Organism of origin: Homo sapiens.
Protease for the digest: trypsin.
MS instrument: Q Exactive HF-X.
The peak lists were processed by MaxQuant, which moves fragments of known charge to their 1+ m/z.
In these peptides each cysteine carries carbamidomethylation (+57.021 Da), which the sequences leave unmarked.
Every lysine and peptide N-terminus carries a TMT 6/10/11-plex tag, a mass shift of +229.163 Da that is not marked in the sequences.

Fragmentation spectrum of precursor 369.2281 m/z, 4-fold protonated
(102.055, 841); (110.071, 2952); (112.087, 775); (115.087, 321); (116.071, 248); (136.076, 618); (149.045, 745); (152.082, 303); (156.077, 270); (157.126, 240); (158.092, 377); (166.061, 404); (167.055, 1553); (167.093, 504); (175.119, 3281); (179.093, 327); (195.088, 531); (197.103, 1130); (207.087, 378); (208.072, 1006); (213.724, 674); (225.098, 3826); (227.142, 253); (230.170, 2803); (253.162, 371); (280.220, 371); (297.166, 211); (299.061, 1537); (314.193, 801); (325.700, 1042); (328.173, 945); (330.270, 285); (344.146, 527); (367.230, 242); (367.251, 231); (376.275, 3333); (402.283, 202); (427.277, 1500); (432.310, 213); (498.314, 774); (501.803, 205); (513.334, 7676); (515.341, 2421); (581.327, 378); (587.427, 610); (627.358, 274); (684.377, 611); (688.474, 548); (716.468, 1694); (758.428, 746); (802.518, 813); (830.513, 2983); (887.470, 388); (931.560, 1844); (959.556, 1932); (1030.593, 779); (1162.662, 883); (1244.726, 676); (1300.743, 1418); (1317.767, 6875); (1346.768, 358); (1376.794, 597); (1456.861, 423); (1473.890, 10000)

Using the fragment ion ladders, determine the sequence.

The neutral mass of the precursor (m/z 369.2281, 4+) is 1472.883 Da.

y ladder as read from the C-terminus, with water plus a proton (19.018) as the base:
y1 175.119: +156.101 = R
y? 515.341: +340.222 = a stretch that the mass alone does not identify
y? 758.428: +243.087 = tentatively D + Q, or E + N, or G + W, order unknown
y? 887.470: +129.042 = E
Step from the final y ion to the whole peptide (MH+): 586.42 = K(+229.16) with the terminal +229.16

From a start of one proton (1.007), the b ions read from the N-terminal end:
b1 587.427: +586.420 = K(+229.16) with the terminal +229.16
b2 716.468: +129.041 = E
b3 830.513: +114.045 = N
b4 959.556: +129.043 = E
b5 1030.593: +71.037 = A
Delta mass, final b ion to full peptide (MH+ minus water): 425.29 = a stretch that the mass alone does not identify

Given the precursor mass, the b ion at 1030.593 and the y ion at 175.119 break bonds that are 269.19 apart: tentatively L/I + R, order unknown

These steps get as far as KENEA[269.19 Da]R, leaving the gaps open.

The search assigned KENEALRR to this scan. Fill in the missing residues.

The gap of 269.19 is LR, calculated 269.185.
The peptide's calculated mass is 1472.883 Da.

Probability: 99%
Explained peaks: 175.119 y(1), 515.341 y(4), 758.428 y(6), 887.470 y(7), 587.427 b(1), 716.468 b(2), 830.513 b(3), 959.556 b(4), 1030.593 b(5), 158.092 y(1)-NH3, 314.193 y(2)-NH3, 427.277 y(3)-NH3, 498.314 y(4)-NH3, 627.358 y(5)-NH3, 688.474 a(2), 802.518 a(3), 931.560 a(4), 1473.890 precursor, 102.055 imm(E), 112.087 imm(R-NH3), 230.170 whole tag